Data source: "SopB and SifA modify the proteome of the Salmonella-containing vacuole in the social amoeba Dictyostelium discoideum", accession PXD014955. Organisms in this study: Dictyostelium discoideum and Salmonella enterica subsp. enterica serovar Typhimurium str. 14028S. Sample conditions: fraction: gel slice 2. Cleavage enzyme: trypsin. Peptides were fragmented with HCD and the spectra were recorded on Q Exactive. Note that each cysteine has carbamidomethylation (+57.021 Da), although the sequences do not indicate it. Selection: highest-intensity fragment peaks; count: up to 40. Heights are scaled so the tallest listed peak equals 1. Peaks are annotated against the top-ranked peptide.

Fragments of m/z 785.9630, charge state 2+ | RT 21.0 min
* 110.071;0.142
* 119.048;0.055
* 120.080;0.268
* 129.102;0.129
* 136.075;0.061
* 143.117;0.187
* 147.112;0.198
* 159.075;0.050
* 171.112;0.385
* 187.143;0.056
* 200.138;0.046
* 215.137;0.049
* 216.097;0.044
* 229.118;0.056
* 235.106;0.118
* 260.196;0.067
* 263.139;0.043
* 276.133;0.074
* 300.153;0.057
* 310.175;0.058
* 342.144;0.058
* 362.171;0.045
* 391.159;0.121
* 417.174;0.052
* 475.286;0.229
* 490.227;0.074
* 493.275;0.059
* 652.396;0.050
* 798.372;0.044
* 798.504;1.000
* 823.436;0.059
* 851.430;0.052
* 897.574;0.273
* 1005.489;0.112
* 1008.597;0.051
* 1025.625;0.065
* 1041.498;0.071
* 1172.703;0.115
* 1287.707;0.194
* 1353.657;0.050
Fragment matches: 147.112 (y(1) +K), 260.196 (y(2) +I), 475.286 (y(4) +TN), 798.504 (y(7) +PLI), 897.574 (y(8) +V), 1025.625 (y(9) +Q), 1172.703 (y(10) +F), 171.112 (b(2) +VA), 129.102 (y(1)-H2O), 1008.597 (y(9)-NH3), 143.117 (a(2)), 187.143 (int IT-CO), 215.137 (int IT), 216.097 (int TN), 229.118 (int ID), 276.133 (int FQ), 300.153 (int AID), 391.159 (int DFQ), 490.227 (int DFQV), 652.396 (int PLITNI), 120.080 (immonium F)
Sequences that fit:
1) VAIDFQVPLITNIK [very high, 99%]
PTMs: none
Calculated mass: 1569.9130 Da
Explained intensity: 72%
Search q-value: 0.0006
Protein: Multifunctional protein pyr1-3 (pyr1-3, P20054)
Protein positions: 1427-1440
Taxon: Dictyostelium discoideum
Precursor neutral mass: 1569.911 Da